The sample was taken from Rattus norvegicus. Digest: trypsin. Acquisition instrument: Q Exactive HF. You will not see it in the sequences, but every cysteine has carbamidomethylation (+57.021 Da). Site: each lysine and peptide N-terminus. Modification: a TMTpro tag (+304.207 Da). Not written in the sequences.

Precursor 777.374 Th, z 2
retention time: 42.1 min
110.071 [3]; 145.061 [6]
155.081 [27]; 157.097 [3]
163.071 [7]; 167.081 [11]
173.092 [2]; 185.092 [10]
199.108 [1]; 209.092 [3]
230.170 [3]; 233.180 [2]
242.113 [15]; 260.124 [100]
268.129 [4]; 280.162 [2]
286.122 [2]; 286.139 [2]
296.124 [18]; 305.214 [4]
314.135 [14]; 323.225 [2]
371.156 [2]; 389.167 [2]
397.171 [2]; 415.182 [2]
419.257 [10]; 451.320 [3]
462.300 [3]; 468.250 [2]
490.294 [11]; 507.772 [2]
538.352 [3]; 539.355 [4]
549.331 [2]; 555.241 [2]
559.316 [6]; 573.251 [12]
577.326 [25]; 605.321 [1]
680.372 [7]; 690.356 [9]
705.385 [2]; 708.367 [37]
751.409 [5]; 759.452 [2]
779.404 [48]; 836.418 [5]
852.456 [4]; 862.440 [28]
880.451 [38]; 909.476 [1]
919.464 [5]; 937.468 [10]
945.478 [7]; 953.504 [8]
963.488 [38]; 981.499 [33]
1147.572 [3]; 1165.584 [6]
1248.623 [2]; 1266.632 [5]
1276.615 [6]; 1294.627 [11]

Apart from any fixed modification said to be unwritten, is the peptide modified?
No reportable modification.

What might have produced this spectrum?
* NASMATTPSEPGS (prob. 99%)

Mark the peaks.
145.06 y(2)-H2O
155.08 internal PG
157.10 internal PS-CO
163.07 y(2)
167.08 internal PS-H2O
173.09 internal AT
185.09 internal PS
199.11 internal TP
242.11 y(3)-H2O
260.12 y(3)
268.13 internal TPS-H2O
286.14 internal TPS
296.12 internal PSE-H2O
305.21 whole tag
314.14 internal PSE
371.16 y(4)-H2O
389.17 y(4)
415.18 internal TPSE
419.26 b(1)
462.30 a(2)
490.29 b(2)
549.33 a(3)
555.24 y(6)-H2O
559.32 b(3)-H2O
573.25 y(6)
577.33 b(3)
680.37 a(4)
690.36 b(4)-H2O
708.37 b(4)
751.41 a(5)
779.40 b(5)
852.46 a(6)
862.44 b(6)-H2O
880.45 b(6)
953.50 a(7)
963.49 b(7)-H2O
981.50 b(7)
1147.57 b(9)-H2O
1165.58 b(9)
1266.63 a(10)
1276.62 b(10)-H2O
1294.63 b(10)

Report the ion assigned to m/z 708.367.
You are looking at b(4) at m/z 708.367, which corresponds to the first 4 residues (NASM), charge 1+.